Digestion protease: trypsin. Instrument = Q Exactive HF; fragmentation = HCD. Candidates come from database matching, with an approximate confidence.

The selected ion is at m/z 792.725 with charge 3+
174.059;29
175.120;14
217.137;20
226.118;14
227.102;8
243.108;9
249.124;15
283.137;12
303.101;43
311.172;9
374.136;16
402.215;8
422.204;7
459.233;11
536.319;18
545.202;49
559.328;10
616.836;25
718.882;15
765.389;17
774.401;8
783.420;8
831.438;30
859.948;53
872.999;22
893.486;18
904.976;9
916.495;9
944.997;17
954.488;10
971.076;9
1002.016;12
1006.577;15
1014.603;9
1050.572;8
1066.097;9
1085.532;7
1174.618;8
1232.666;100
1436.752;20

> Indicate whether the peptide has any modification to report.
Yes, report acetylation on the N-terminus.

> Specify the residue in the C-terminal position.
Arginine (R)

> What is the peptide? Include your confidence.
1. [Acetyl]-MEANGLGPQGFPELKNDTFLR - 99%

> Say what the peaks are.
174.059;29 b1
175.120;14 y1
217.137;20 unknown
226.118;14 int. PQ
227.102;8 int. PE
243.108;9 int. ANG
249.124;15 int. TF
283.137;12 unknown
303.101;43 b2
311.172;9 unknown
374.136;16 b3
402.215;8 unknown
422.204;7 unknown
459.233;11 unknown
536.319;18 y4
545.202;49 b5
559.328;10 unknown
616.836;25 y10 2+
718.882;15 y12 2+
765.389;17 y6
774.401;8 y13-NH3 2+
783.420;8 unknown
831.438;30 y14 2+
859.948;53 y15 2+
872.999;22 unknown
893.486;18 y7
904.976;9 unknown
916.495;9 y16 2+
944.997;17 y17 2+
954.488;10 unknown
971.076;9 unknown
1002.016;12 y18 2+
1006.577;15 y8
1014.603;9 unknown
1050.572;8 unknown
1066.097;9 unknown
1085.532;7 unknown
1174.618;8 unknown
1232.666;100 y10
1436.752;20 y12

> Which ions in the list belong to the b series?
b1, b2, b3 and b5.

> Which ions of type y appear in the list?
y1, y4, y6, y7, y8, y10, y12, y14, y15, y16, y17 and y18.